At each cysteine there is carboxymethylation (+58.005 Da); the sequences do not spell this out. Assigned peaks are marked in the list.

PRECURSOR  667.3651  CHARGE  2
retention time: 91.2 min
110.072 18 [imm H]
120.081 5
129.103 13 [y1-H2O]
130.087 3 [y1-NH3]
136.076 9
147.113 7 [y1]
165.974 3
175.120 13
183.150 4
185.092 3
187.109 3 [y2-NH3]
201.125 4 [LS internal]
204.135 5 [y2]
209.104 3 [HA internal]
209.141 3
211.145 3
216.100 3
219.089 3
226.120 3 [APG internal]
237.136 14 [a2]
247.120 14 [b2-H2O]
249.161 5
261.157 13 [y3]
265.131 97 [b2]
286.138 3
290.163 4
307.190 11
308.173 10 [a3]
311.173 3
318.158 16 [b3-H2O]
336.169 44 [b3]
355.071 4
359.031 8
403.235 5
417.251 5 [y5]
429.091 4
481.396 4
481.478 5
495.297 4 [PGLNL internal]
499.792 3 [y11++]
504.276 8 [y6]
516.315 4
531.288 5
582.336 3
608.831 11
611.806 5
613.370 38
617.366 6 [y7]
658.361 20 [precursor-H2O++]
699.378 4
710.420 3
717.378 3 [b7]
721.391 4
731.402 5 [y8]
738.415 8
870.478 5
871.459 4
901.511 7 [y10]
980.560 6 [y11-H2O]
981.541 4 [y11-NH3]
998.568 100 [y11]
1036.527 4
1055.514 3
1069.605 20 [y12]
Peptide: [+27.9949]-VHAPGLNLSGVGGK - 85%; else something unlisted - 15%
Modified residues: formylation on the N-terminus; Precursor mass error: +0.5 ppm; Explained intensity: 69%; Bond coverage: 10 of 13; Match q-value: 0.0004; From protein: Neuroblast differentiation-associated protein AHNAK (AHNAK, Q09666); Position in protein: 5324-5337; Order not fixed by the main ion series: V1-H2, G5-L6, G10-V11

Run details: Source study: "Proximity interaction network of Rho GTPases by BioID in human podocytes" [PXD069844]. The sample under study is from Homo sapiens. Sample details: material: immortalized podocytes, streptavidin pulldown; treatment: BioID bait Rac1; genotype: nucleotide-free mutant. Digestion of the proteins employed trypsin. Instrument = Orbitrap Fusion.